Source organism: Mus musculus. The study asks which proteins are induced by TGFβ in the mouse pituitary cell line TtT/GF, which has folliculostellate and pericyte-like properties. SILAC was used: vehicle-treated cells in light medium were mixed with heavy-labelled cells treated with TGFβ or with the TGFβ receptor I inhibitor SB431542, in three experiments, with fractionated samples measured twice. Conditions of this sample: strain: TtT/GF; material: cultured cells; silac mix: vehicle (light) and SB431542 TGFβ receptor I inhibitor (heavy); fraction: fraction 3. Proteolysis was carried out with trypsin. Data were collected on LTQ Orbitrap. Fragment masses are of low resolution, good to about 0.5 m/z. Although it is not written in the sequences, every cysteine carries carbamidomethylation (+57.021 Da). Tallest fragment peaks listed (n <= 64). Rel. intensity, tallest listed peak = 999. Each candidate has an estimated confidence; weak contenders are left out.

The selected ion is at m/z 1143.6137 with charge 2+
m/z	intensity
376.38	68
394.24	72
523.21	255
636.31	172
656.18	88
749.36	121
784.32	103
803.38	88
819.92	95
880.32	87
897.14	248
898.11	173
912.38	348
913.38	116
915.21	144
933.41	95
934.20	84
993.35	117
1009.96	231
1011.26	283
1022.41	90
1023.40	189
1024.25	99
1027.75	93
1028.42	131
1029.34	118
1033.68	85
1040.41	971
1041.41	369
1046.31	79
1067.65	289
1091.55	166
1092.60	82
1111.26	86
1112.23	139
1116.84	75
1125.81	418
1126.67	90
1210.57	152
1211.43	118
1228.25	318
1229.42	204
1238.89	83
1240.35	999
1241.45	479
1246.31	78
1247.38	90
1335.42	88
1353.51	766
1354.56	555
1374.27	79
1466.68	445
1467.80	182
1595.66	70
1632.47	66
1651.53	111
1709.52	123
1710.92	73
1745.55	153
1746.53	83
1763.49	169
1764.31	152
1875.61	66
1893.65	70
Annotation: {"394.24": "y3", "523.21": "y4", "636.31": "y5", "749.36": "y6", "819.92": "b8", "912.38": "y7", "913.38": "y7 isotope", "915.21": "b9-H2O", "933.41": "b9", "1022.41": "y8-H2O", "1023.40": "y8-NH3", "1024.25": "y8-NH3 isotope", "1028.42": "b10-H2O", "1040.41": "y8", "1041.41": "y8 isotope", "1046.31": "b10", "1240.35": "y10", "1241.45": "y10 isotope", "1246.31": "b12", "1353.51": "y11", "1354.56": "y11 isotope", "1374.27": "b13", "1466.68": "y12", "1467.80": "y12 isotope", "1595.66": "y13", "1632.47": "b15-H2O", "1763.49": "b16", "1764.31": "b16 isotope", "1875.61": "b17-NH3"}
Putative peptide: TTGSTENEILTVQYLLEQIK[Label:13C(6)] [99%]
Modified residues: a heavy SILAC label on K20
Monoisotopic mass: 2285.2098 Da
Precursor error: +1.3 ppm
Matched intensity: 60%
Bonds covered: 10 of 19
Organism: Mus musculus
Order not fixed by the main ion series: T1-N7, T11-V12, Q18-K20